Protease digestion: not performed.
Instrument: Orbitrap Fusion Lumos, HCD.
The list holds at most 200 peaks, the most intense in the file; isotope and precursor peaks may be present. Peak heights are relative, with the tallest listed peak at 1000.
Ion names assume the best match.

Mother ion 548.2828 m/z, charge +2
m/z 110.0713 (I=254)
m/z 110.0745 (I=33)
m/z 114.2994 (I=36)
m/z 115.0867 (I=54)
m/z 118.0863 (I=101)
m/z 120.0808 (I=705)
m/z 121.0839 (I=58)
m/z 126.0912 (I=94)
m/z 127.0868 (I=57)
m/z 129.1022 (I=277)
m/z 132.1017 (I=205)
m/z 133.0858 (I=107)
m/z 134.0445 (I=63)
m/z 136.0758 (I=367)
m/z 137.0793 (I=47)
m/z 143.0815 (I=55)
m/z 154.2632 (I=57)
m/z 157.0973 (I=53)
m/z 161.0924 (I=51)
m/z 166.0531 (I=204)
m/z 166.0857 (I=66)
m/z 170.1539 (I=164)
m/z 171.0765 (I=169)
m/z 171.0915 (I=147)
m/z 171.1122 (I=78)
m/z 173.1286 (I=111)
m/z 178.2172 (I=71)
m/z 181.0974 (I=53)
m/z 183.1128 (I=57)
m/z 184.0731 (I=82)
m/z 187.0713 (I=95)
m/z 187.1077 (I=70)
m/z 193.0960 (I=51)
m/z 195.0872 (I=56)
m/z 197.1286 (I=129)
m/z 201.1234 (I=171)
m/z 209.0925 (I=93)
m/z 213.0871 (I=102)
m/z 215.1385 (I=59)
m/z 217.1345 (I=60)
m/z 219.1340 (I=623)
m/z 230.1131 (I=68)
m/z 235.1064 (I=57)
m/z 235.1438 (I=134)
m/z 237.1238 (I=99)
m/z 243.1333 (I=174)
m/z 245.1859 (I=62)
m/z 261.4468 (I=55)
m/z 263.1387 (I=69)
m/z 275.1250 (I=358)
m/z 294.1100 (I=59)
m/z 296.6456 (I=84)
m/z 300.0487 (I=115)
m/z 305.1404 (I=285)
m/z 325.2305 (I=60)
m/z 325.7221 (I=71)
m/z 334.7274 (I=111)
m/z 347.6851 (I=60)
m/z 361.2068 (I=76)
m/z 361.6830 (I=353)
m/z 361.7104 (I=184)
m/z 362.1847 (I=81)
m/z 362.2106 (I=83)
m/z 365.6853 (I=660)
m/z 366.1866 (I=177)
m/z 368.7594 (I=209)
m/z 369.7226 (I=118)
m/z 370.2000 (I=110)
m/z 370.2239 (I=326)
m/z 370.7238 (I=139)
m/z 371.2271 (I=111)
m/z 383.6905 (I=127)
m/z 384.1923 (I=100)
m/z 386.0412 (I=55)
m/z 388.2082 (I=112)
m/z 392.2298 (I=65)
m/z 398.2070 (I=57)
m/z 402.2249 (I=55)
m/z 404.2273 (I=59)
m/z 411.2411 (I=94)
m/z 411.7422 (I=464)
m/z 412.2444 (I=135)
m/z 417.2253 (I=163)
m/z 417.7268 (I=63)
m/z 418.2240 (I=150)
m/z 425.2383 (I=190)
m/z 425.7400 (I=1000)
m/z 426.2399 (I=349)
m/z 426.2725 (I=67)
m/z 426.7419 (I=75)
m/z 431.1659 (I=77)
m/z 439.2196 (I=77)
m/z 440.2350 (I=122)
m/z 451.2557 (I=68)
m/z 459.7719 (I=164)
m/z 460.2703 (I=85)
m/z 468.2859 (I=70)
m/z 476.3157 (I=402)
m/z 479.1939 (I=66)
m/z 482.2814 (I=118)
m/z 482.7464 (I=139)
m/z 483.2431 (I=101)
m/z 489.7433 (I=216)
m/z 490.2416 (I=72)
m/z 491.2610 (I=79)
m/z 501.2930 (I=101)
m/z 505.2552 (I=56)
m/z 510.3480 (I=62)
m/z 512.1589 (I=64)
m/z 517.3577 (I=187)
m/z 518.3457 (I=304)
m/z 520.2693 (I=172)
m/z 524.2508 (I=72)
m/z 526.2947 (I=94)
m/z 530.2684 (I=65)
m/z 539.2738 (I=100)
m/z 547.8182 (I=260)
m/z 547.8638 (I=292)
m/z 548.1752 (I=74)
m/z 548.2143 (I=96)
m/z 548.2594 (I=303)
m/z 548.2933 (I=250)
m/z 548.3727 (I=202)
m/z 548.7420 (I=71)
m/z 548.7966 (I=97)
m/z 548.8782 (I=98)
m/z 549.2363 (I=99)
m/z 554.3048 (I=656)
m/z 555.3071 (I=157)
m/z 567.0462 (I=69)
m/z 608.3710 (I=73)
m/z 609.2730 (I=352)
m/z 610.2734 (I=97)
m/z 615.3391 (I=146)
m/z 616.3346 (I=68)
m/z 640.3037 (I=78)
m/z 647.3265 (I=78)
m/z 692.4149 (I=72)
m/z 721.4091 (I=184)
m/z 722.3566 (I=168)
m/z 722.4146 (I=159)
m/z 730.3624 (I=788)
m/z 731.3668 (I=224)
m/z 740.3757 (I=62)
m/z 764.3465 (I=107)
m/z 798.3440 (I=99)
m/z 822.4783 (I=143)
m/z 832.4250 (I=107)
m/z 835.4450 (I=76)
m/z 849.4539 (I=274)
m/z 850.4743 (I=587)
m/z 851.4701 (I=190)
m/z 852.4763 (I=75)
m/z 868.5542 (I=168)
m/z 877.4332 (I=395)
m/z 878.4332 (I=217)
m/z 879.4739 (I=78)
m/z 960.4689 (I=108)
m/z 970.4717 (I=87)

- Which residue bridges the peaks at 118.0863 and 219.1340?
  The residue mass of threonine (T) is 101.0477, which matches the gap of 101.0477.

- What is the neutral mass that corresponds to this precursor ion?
  Neutral mass = 2 × (m/z − 1.00728) = 1094.551 Da.

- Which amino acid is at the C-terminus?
  V, valine.

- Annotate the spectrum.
  118.0863 y1, 219.1340 y2, 275.1250 b2, 388.2082 b3, 501.2930 b4, 615.3391 b5, 730.3624 b6, 365.6853 b6(2+), 877.4332 b7, 439.2196 b7(2+), 489.7433 b8(2+), 201.1234 y2-H2O, 370.2000 b3-H2O, 960.4689 b8-H2O, 539.2738 precursor-H2O(2+), 110.0713 H immonium, 120.0808 F immonium, 121.0839 F immonium isotope, 366.1866 b6(2+) isotope, 490.2416 b8(2+) isotope, 731.3668 b6 isotope, 878.4332 b7 isotope

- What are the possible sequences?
  HHLINDFTV
Estimated confidence: 0.99
Other possibilities: none found

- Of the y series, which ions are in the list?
  y1 and y2.

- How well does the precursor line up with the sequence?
  The deviation from the calculated m/z of 548.2827 is +0.1 ppm.

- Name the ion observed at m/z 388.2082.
  Peak m/z 388.2082 -> b3: the first 3 residues (HHL), charge 1+.